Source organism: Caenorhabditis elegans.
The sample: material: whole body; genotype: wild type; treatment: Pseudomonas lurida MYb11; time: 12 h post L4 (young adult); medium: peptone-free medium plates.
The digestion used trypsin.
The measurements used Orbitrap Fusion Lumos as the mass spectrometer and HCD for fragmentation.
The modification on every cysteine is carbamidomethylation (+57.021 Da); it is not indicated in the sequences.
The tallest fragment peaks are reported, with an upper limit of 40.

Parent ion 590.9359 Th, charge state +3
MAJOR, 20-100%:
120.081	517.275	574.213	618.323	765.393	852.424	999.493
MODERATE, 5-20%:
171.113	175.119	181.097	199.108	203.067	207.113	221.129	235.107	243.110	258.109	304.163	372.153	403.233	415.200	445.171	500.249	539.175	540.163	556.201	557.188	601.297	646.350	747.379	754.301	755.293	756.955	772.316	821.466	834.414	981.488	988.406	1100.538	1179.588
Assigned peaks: 618.32 (y5); 852.42 (y7); 765.39 (y6); 120.08 (imm F); 517.28 (y4); 574.21 (b5); 999.49 (y8); 175.12 (y1); 207.11 (int. FS-CO); 403.23 (y3); 834.41 (y7-H2O); 557.19 (b5-NH3); 304.16 (y2); 243.11 (int. NQ); 199.11 (int. PT); 754.30 (b7-H2O); 203.07 (b2); 1100.54 (y9); 500.25 (y8²⁺); 372.15 (int. NQE); 981.49 (y8-H2O); 445.17 (b4); 755.29 (b7-NH3); 235.11 (int. FS); 772.32 (b7); 1179.59 (y10-H2O); 171.11 (int. PT-CO); 988.41 (b9-H2O); 181.10 (int. PT-H2O); 601.30 (y5-NH3); 258.11 (int. QE); 556.20 (b5-H2O); 747.38 (y6-H2O)
Match: SDNQEPTFSFTNVER, secure, 99%
PTMs: none
Elemental formula: C75H111N21O29
Precursor mass error: +0.1 ppm
Cleavages seen: 12 of 14
Protein match: Vitellogenin-6 (vit-6, P18948)
Position in protein: 172-186
Species: Caenorhabditis elegans
Neutral mass: 1769.786 Da
Order not fixed by the main ion series: S1-D2, N3-Q4